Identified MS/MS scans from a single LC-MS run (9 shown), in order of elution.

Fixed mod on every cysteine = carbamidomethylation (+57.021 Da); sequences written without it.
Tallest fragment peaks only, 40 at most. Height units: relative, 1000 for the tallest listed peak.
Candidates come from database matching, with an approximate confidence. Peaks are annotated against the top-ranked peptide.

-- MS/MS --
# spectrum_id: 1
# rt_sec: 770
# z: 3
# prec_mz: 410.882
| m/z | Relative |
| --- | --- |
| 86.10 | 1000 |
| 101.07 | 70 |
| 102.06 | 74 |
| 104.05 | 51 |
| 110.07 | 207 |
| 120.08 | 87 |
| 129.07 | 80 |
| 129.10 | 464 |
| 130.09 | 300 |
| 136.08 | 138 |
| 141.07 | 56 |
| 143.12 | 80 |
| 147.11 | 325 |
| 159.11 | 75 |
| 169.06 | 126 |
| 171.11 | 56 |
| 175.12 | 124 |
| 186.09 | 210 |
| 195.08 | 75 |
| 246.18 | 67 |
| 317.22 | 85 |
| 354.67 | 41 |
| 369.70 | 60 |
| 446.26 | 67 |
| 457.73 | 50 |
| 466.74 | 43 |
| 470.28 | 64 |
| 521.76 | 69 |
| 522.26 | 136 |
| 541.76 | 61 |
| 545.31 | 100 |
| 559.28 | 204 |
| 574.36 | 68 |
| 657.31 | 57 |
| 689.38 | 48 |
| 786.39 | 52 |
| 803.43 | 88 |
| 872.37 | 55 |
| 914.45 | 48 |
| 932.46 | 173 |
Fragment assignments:
m/z 86.10: imm. L/I
m/z 129.10: y1-H2O
m/z 147.11: y1
m/z 130.09: y1-NH3
m/z 186.09: internal GQ
m/z 559.28: y10(2+)
m/z 932.46: y8
m/z 522.26: y9-NH3(2+)
m/z 803.43: y7
m/z 317.22: y3
m/z 143.12: a2
m/z 159.11: y3(2+)
m/z 102.06: imm. E
m/z 101.07: imm. Q
m/z 521.76: y9-H2O(2+)
m/z 574.36: y5
m/z 246.18: y2
m/z 446.26: y4
m/z 171.11: b2
m/z 457.73: y8-H2O(2+)
m/z 914.45: y8-H2O
m/z 689.38: y6
m/z 466.74: y8(2+)
Ranked matches:
* LGQENDKEAVK (99%)
Intensity explained: 73% | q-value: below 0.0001

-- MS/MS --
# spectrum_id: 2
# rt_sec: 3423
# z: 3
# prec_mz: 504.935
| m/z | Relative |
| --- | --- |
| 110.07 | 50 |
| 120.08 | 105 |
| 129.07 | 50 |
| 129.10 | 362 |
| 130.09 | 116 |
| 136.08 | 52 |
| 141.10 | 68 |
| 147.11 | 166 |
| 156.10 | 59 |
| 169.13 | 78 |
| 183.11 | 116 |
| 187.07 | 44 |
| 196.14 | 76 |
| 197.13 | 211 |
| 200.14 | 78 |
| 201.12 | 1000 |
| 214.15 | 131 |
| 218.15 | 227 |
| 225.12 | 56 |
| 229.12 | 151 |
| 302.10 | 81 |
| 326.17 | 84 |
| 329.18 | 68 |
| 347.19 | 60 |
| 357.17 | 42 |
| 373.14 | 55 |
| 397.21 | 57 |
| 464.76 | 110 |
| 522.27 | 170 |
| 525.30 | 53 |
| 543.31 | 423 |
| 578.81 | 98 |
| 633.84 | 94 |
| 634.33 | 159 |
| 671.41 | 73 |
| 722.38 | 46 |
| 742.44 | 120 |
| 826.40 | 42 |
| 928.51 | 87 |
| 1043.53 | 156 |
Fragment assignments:
m/z 201.12: a2
m/z 543.31: y5
m/z 129.10: y1-H2O
m/z 218.15: y2
m/z 197.13: internal PV
m/z 522.27: y10(2+)
m/z 147.11: y1
m/z 634.33: y12-NH3(2+)
m/z 1043.53: y10
m/z 229.12: b2
m/z 742.44: y7
m/z 130.09: y1-NH3
m/z 464.76: y9(2+)
m/z 578.81: y11(2+)
m/z 633.84: y12-H2O(2+)
m/z 928.51: y9
m/z 326.17: internal PVE
m/z 302.10: internal DGE
m/z 169.13: internal PV-CO
m/z 200.14: y2-H2O
m/z 671.41: y6
m/z 329.18: a3
m/z 347.19: y3
m/z 373.14: internal DGEA
m/z 525.30: y5-H2O
m/z 187.07: internal GE
m/z 357.17: b3
Ranked matches:
* DIQIDGEAKPVEAK (99%)
Intensity explained: 83% | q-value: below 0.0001

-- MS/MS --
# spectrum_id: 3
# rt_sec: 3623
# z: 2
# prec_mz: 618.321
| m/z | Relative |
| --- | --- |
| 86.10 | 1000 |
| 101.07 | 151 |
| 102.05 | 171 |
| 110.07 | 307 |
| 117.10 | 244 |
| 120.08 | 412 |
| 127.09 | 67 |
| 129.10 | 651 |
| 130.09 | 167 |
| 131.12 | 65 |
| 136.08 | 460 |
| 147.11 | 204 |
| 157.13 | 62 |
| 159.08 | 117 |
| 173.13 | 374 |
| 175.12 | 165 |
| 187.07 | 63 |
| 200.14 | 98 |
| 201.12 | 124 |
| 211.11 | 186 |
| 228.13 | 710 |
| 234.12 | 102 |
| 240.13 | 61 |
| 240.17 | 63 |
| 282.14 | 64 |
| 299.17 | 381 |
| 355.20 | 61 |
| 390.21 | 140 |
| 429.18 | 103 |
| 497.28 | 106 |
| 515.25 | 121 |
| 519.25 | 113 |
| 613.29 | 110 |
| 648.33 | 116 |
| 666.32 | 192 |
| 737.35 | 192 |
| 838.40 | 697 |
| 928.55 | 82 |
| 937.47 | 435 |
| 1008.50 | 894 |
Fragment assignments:
m/z 1008.50: y10
m/z 228.13: b2
m/z 838.40: y8
m/z 937.47: y9
m/z 120.08: imm. F
m/z 299.17: b3
m/z 173.13: internal VT-CO
m/z 666.32: y6
m/z 737.35: y7
m/z 211.11: b2-NH3
m/z 102.05: imm. E
m/z 175.12: y1
m/z 101.07: imm. Q
m/z 390.21: y4
m/z 201.12: internal VT
m/z 159.08: internal SA
m/z 519.25: y5
m/z 200.14: a2
m/z 282.14: b3-NH3
Ranked matches:
* VQAVTAFESAGR (99%)
Intensity explained: 57% | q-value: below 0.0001

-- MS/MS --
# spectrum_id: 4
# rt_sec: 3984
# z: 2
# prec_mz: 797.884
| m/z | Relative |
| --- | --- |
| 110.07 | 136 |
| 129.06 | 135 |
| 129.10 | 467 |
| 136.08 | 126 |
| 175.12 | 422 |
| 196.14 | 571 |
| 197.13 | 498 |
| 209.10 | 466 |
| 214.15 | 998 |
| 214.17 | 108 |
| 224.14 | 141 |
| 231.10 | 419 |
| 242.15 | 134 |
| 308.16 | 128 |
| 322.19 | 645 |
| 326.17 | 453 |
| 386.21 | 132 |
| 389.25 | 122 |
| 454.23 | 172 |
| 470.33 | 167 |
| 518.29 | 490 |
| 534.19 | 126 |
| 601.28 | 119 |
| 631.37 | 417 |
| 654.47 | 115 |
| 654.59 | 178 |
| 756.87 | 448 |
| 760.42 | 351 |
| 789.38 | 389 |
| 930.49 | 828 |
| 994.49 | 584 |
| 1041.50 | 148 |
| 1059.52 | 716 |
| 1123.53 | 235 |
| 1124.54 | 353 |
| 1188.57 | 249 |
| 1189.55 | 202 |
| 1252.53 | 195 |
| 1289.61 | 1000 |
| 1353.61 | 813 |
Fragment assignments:
m/z 1289.61: y11-CH4SO
m/z 214.15: a2
m/z 930.49: y8-CH4SO
m/z 1353.61: y11
m/z 1059.52: y9-CH4SO
m/z 994.49: y8
m/z 518.29: y4
m/z 326.17: b3-NH3
m/z 175.12: y1
m/z 231.10: internal TE
m/z 631.37: y5
m/z 760.42: y6
m/z 1188.57: y10-CH4SO
m/z 1123.53: y9
m/z 454.23: y7(2+)
m/z 224.14: b2-H2O
m/z 242.15: b2
m/z 389.25: y3
m/z 601.28: b5
Ranked matches:
* QITEESM(ox)EIETIR (99%)
Intensity explained: 60% | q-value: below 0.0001

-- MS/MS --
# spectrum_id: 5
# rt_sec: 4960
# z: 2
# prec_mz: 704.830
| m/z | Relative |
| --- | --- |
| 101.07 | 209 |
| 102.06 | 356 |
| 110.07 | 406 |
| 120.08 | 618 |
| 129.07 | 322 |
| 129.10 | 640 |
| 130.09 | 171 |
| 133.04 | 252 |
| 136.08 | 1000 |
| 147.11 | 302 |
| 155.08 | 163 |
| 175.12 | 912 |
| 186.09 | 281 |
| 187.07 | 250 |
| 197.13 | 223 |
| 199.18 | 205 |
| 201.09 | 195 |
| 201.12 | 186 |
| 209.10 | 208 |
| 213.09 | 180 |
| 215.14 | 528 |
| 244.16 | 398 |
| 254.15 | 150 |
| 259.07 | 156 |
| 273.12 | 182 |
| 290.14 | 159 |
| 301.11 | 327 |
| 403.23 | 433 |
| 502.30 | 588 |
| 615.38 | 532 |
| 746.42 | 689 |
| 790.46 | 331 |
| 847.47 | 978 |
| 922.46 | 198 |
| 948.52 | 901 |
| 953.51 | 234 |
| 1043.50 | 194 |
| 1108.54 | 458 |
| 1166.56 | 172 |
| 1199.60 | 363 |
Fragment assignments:
m/z 847.47: y7
m/z 175.12: y1
m/z 948.52: y8
m/z 746.42: y6
m/z 502.30: y4
m/z 615.38: y5
m/z 1108.54: y9
m/z 403.23: y3
m/z 301.11: b4
m/z 129.07: b2
m/z 186.09: b3
m/z 133.04: imm. C(cam)
m/z 101.07: a2
m/z 273.12: y2-NH3
m/z 290.14: y2
Ranked matches:
* AGGDCTTMLVLDR (99%)
Intensity explained: 48% | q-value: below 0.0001

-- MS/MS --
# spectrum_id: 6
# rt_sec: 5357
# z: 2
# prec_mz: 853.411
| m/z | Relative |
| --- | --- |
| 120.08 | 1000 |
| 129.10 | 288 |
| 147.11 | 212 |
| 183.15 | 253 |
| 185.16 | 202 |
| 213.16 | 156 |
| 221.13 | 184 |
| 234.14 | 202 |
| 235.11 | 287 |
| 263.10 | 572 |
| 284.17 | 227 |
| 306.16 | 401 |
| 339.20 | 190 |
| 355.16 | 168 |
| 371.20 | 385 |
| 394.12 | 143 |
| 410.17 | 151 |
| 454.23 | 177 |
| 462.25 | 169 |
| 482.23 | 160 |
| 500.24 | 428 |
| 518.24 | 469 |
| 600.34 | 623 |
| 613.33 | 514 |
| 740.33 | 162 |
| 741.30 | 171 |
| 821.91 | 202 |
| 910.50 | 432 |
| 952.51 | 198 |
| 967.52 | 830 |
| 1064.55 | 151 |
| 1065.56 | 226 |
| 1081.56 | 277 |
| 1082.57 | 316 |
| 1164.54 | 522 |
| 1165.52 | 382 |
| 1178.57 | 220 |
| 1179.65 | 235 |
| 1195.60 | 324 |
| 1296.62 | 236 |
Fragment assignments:
m/z 120.08: imm. F
m/z 967.52: y9
m/z 263.10: b2
m/z 613.33: y5
m/z 910.50: y8
m/z 500.24: y4
m/z 371.20: y3
m/z 1195.60: y11
m/z 1082.57: y10 13C
m/z 129.10: y1-H2O
m/z 235.11: a2
m/z 1081.56: y10
m/z 284.17: y2
m/z 1178.57: y11-NH3
m/z 147.11: y1
m/z 482.23: y4-H2O
m/z 410.17: b3
Ranked matches:
* FDFTNNGPSILESHK (99%)
Intensity explained: 53% | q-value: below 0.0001

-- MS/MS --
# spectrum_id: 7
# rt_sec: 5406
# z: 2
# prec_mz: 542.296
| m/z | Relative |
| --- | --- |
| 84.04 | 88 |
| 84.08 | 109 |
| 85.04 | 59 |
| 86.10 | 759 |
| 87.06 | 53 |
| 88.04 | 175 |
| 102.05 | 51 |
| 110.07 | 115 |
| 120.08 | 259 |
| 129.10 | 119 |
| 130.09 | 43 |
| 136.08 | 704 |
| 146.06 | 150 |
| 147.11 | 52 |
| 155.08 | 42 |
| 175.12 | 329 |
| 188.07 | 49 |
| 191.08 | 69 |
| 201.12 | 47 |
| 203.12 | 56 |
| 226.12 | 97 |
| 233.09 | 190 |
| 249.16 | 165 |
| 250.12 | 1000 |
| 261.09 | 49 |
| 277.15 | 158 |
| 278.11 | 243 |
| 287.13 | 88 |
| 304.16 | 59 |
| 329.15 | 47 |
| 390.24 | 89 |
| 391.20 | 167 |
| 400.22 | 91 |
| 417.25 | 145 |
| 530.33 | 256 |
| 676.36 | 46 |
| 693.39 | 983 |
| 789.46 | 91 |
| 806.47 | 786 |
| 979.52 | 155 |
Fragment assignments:
m/z 250.12: a2
m/z 693.39: y5
m/z 806.47: y6
m/z 86.10: imm. L/I
m/z 136.08: imm. Y
m/z 175.12: y1
m/z 530.33: y4
m/z 278.11: b2
m/z 391.20: b3
m/z 249.16: internal YI-CO
m/z 277.15: internal YI
m/z 417.25: y3
m/z 400.22: y3-NH3
m/z 390.24: internal IYL
m/z 84.04: imm. E-H2O
m/z 287.13: y2-NH3
m/z 304.16: y2
m/z 87.06: a1
m/z 102.05: imm. E
m/z 261.09: b2-NH3
m/z 676.36: y5-NH3
Ranked matches:
* NYIYLLER (99%)
Intensity explained: 77% | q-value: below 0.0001

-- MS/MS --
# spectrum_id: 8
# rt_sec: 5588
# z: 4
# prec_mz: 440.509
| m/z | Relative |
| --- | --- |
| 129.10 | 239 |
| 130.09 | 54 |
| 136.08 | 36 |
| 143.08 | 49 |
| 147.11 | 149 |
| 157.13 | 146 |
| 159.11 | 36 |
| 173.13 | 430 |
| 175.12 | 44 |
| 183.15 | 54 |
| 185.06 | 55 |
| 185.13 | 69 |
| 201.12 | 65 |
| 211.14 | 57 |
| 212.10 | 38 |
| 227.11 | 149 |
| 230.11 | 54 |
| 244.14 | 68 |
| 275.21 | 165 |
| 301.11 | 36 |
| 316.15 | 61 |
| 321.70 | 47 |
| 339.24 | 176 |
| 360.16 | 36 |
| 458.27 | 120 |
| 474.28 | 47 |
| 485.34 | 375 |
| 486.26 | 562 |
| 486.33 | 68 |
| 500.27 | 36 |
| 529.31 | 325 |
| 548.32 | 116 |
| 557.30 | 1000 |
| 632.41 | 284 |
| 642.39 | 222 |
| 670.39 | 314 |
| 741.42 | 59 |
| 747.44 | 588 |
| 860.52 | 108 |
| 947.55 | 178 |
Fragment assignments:
m/z 557.30: b5
m/z 747.44: y6
m/z 486.26: b4
m/z 173.13: internal SI-CO
m/z 485.34: y4
m/z 529.31: a5
m/z 670.39: b6
m/z 632.41: y5
m/z 129.10: y1-H2O
m/z 642.39: a6
m/z 947.55: y8
m/z 339.24: internal PLK
m/z 275.21: y2
m/z 227.11: b2-NH3
m/z 147.11: y1
m/z 157.13: internal AL-CO
m/z 458.27: a4
m/z 860.52: y7
m/z 185.13: internal AL
m/z 244.14: b2
m/z 201.12: internal SI
m/z 316.15: internal SID
m/z 741.42: b7
m/z 211.14: internal PL
m/z 230.11: internal AAS
m/z 130.09: y1-NH3
m/z 183.15: internal PL-CO
m/z 143.08: internal AA
m/z 474.28: y8(2+)
m/z 212.10: internal AAS-H2O
m/z 360.16: internal DFP
Ranked matches:
* SRIEALAASIDFPLKK (99%)
Intensity explained: 93% | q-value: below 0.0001

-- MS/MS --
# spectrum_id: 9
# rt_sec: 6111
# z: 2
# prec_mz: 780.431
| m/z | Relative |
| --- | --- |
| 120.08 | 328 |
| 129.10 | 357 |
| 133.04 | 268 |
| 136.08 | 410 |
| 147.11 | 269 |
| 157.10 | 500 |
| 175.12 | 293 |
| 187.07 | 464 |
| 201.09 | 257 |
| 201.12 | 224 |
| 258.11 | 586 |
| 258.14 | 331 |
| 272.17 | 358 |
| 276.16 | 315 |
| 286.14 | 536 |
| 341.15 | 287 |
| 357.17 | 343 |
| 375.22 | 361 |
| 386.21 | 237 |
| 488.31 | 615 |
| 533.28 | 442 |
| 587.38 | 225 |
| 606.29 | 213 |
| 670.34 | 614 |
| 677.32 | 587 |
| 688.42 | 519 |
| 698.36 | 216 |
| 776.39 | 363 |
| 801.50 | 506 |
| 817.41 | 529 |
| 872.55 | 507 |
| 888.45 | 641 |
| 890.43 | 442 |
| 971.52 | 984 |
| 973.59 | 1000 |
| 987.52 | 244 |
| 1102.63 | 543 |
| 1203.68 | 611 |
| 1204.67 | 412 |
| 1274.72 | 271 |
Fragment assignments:
m/z 973.59: y9
m/z 488.31: y4
m/z 1203.68: y11
m/z 258.11: internal GEA
m/z 1102.63: y10
m/z 286.14: b3
m/z 688.42: y6
m/z 872.55: y8
m/z 801.50: y7
m/z 157.10: b2
m/z 187.07: internal GE
m/z 375.22: y3
m/z 129.10: a2
m/z 357.17: b4
m/z 258.14: a3
m/z 276.16: y2
m/z 1274.72: y12
m/z 147.11: y1
m/z 201.09: internal EA
m/z 587.38: y5
m/z 201.12: internal TV
Ranked matches:
* VGEATETALTVLVEK (99%)
Intensity explained: 54% | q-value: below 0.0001
Further peaks fit a co-eluting peptide: KGSEGFAVNLCCGEDDDCDVAFHFNPR (4+), giving y1 175.12, y2 272.17, y3 386.21, y4 533.28, b6 606.29, y5 670.34, b7 677.32, b8 776.39, y6 817.41, y7 888.45, y8 987.52

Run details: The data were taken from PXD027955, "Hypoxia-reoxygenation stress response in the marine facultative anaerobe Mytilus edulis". Organism(s): Mytilus edulis. Recorded for this sample: material: digestive gland mitochondria; extract: phosphoprotein enrichment; treatment: normoxic control. Protease for the digest: trypsin. Acquisition was done on Q Exactive.